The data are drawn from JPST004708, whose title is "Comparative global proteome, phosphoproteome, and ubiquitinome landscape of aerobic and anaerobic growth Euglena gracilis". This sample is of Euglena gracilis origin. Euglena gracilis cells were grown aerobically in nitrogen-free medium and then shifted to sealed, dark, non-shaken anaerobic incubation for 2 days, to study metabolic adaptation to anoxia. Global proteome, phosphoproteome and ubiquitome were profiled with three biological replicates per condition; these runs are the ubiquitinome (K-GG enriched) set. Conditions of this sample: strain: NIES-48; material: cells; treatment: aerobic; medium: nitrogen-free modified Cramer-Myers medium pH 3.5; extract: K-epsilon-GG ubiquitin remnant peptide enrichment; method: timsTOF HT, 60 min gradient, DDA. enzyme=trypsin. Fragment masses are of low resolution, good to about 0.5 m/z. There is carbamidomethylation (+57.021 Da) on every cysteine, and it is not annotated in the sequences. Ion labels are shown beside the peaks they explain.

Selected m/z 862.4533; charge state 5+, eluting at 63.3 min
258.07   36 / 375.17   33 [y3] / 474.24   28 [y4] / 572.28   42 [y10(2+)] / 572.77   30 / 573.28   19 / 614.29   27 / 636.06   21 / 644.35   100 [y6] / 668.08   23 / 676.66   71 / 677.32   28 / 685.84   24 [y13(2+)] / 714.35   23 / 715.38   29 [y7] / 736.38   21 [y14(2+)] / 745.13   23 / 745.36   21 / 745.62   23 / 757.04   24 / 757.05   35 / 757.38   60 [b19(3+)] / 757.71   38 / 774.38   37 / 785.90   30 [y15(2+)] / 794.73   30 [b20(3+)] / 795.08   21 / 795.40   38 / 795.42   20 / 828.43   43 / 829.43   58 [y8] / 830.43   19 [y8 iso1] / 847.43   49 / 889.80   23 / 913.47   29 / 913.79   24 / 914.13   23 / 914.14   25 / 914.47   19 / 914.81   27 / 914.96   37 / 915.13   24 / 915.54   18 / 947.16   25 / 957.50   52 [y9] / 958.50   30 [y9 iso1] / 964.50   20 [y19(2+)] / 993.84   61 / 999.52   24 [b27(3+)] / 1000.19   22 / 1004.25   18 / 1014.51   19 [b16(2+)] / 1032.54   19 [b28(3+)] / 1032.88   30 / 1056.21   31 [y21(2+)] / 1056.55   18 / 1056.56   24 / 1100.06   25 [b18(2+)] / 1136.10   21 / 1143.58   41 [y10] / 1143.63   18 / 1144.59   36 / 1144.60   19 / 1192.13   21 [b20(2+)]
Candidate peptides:
- LRECELIHGRWAM(ox)LFVLGALVGEAVTGVAWQNAGLVEAR 0.98
Formula: C193H307N55O53S2
Monoisotopic mass: 4307.2460 Da
Mass error: -3.7 ppm
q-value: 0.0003
Observed mass: 4307.230 Da
Residues the ladder does not order: L1-V16, L17-G18, V21-A24, G34-L35, E37-R39